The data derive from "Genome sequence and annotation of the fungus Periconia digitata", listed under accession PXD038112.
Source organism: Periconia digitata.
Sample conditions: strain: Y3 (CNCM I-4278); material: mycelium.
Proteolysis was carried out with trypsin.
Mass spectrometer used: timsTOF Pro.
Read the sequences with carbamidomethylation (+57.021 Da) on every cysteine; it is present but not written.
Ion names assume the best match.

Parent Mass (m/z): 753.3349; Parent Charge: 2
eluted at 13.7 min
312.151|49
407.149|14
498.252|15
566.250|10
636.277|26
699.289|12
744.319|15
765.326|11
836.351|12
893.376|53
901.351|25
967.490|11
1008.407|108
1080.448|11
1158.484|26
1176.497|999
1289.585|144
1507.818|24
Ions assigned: {"y(6)": 636.277, "y(7) +E": 765.326, "y(8) +A": 836.351, "y(9) +G": 893.376, "y(10) +D": 1008.407, "y(12) +PA": 1176.497, "y(13) +L": 1289.585, "b(5)": 498.252, "y(12)-18": 1158.484, "b(3)-18": 312.151, "precursor-18^2": 744.319}
Ranked matches:
- DTLPADGAEASSDEK (high, 99%)
PTMs: none
Theoretical neutral mass: 1504.6529 Da
Error: +1.6 ppm
Protein match: Polyadenylate-binding protein (PDIGIT_LOCUS3702, A0A9W4U8A2)
Protein positions: 368-382
Protein's organism: Periconia digitata
Measured neutral mass: 1504.655 Da
Stretches of unproven order: D1-T2, P4-A5, A10-K15